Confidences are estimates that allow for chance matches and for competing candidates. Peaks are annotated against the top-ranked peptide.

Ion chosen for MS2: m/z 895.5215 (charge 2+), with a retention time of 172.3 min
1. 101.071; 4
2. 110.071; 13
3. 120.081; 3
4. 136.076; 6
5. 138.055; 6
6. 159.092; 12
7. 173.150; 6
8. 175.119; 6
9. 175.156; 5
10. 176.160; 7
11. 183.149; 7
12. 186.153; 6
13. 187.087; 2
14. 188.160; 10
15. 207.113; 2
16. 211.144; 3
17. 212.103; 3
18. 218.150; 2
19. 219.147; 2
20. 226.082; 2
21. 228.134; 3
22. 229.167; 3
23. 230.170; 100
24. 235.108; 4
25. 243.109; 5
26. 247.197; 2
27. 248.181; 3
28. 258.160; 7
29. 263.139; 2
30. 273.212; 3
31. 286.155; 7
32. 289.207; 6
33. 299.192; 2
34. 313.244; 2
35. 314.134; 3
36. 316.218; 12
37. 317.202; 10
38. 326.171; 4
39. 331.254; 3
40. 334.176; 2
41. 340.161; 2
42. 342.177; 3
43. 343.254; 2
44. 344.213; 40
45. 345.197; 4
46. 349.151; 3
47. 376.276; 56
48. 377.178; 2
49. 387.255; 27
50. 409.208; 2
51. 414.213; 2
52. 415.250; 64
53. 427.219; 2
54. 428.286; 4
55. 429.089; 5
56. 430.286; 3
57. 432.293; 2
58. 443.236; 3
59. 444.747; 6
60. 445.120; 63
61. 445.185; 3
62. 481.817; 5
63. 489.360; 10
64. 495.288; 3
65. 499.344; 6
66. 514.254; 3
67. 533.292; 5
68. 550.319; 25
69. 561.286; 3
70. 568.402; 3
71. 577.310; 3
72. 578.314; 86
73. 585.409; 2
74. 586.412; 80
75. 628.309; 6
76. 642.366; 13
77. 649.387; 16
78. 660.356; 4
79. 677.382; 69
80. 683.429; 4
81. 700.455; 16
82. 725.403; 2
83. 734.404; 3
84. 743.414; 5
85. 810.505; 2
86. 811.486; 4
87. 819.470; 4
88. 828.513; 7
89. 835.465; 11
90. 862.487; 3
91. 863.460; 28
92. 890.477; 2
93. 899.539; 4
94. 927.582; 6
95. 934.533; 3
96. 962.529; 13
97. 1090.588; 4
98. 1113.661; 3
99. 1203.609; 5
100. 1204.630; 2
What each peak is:
* 376.28 = y1+
* 489.36 = y2+
* 586.41 = y3+
* 700.46 = y4+
* 828.51 = y5+
* 927.58 = y6+
* 1113.66 = y7+
* 344.21 = b1+
* 415.25 = b2+
* 578.31 = b3+
* 677.38 = b4+
* 863.46 = b5+
* 962.53 = b6+
* 1090.59 = b7+
* 1204.63 = b8+
* 568.40 = y3-H2O+
* 683.43 = y4-NH3+
* 811.49 = y5-NH3+
* 561.29 = b3-NH3+
* 660.36 = b4-NH3+
* 316.22 = a1+
* 387.26 = a2+
* 550.32 = a3+
* 649.39 = a4+
* 835.47 = a5+
* 934.53 = a6+
* 183.15 = int PL-CO
* 207.11 = int AY-CO
* 211.14 = int PL
* 212.10 = int NP
* 228.13 = int VQ
* 235.11 = int AY
* 243.11 = int QN
* 258.16 = int VW-CO
* 263.14 = int YV
* 286.16 = int VW
* 334.18 = int AYV
* 340.16 = int QNP
* 342.18 = int VQN
* 414.21 = int WVQ
* 101.07 = Imm-Q
* 136.08 = Imm-Y
* 159.09 = Imm-W
* 230.17 = cleaved tag
Peptide call: (tmt)-NAYVWVQNPLK(tmt)
Probability correct: 0.99
Other contenders: none in contention
Formula: C79[13C]8H134N18[15N]2O20 | Precursor error: -0.4 ppm | Protein: Epididymal secretory protein E3-beta (EDDM3B, P56851) | Residues: 91-101 | Protein's organism: Homo sapiens

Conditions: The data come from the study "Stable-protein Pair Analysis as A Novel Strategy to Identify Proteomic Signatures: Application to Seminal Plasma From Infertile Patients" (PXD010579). The origin of the sample is Homo sapiens. The peptides come from proteins digested with trypsin. Fragment spectra were generated by HCD and measured on LTQ Orbitrap Velos.